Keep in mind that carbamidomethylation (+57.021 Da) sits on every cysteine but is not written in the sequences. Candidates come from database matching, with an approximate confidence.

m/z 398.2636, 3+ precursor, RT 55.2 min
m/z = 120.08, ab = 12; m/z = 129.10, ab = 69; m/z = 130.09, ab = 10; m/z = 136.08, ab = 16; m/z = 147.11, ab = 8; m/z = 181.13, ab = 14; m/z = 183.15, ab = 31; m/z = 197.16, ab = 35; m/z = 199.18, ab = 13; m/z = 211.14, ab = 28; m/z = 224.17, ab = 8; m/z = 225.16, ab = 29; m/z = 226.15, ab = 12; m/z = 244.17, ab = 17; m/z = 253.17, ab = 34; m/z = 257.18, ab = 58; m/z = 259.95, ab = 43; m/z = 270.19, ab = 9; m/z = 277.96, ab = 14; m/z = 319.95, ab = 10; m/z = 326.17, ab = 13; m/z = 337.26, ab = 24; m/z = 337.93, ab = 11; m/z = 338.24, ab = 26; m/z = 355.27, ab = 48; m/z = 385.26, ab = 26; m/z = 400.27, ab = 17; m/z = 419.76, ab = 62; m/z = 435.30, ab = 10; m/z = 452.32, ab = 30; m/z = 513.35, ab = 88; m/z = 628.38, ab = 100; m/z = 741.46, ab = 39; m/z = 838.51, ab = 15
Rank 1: KLLPLDLRPK
Match probability: 99%
Also possible: none
Elemental formula: C56H101N15O13; Mass error: -1.1 ppm; Explained intensity: 77%; Backbone bonds with an ion: 7 of 9; Neutral mass: 1191.769 Da
Peaks accounted for: y1 = 147.11 | y2 = 244.17 | y3 = 400.27 | y4 = 513.35 | y4²⁺ = 257.18 | y5 = 628.38 | y6 = 741.46 | y7 = 838.51 | y7²⁺ = 419.76 | b3 = 355.27 | b4 = 452.32 | y1-H2O = 129.10 | y1-NH3 = 130.09 | y2-H2O = 226.15 | b2-H2O = 224.17 | b2-NH3 = 225.16 | b3-H2O = 337.26 | b3-NH3 = 338.24 | b4-NH3 = 435.30 | int(LP-CO) = 183.15 | int(LP) = 211.14 | int(LR) = 270.19 | int(PLD) = 326.17

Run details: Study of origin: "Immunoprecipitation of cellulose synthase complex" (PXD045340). Sample: Arabidopsis thaliana. Experimental condition: material: seedlings; genotype: expressing LTi6b-GFP; treatment: control bait LTi6b-GFP; time: 10 days old; extract: GFP-Trap immunoprecipitation, on-bead trypsin digest. Proteolysis: trypsin. Instrument used: Q Exactive. Fragmentation used: HCD.